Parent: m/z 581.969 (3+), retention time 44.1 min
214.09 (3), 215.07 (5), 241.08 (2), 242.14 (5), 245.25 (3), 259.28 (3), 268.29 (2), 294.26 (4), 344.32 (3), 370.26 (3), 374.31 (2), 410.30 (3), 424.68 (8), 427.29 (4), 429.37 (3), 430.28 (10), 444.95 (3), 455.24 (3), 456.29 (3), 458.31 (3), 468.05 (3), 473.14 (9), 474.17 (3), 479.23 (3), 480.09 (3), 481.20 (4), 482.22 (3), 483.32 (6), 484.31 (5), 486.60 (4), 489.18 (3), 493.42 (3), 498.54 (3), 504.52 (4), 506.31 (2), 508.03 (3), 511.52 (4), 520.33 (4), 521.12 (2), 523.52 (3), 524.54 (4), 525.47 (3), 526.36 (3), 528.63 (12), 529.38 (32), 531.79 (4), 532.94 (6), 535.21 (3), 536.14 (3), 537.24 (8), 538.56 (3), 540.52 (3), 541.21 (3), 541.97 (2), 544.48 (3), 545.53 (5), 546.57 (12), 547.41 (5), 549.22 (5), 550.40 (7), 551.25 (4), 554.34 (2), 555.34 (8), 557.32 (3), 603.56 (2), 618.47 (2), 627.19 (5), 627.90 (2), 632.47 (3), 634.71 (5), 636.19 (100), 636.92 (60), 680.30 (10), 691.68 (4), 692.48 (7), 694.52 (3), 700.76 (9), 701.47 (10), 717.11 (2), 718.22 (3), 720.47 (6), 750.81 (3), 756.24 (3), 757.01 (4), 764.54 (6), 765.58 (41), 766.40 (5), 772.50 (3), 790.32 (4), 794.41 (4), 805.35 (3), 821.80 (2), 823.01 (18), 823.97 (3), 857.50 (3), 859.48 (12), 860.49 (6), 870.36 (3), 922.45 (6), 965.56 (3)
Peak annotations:
mz,ion
859.48,y8
430.28,y8^2
636.19,y12^2
700.76,y13^2
765.58,y14^2
823.01,y15^2
215.07,b2
473.14,b4
528.63,y10-H2O^2 or y10-NH3^2
474.17,b4 isotope
860.49,y8 isotope
Peptide: VDEEPTTLPSGEAK[+8.0142]PR[+10.0083]
Conf.: 0.99
Monoisotopic mass: 1742.8806 Da
Bond coverage: 5 of 15
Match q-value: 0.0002
Precursor neutral mass: 1742.885 Da
Order not fixed by the main ion series: P5-L8, P9-R16

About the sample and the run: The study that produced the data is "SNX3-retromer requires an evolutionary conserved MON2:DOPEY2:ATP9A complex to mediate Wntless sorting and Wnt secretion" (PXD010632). The sample analysed here came from Homo sapiens. SILAC-labelled (light/medium/heavy) RPE-1 cells lysed in NP40 buffer; GFP nanotrap immunoisolation; pooled beads eluted in LDS buffer; SDS-PAGE separation; LC-MS/MS on LTQ Orbitrap Velos. Sample details: strain: RPE-1; material: cell lysate; extract: GFP nanotrap immunoprecipitation; silac channels: GFP (light), GFP-SNX3 (medium), GFP-SNX12 (heavy). The sample was digested using trypsin. Instrument: LTQ Orbitrap Velos; fragmentation: CID. Expect fragment mass errors of up to 0.5 m/z.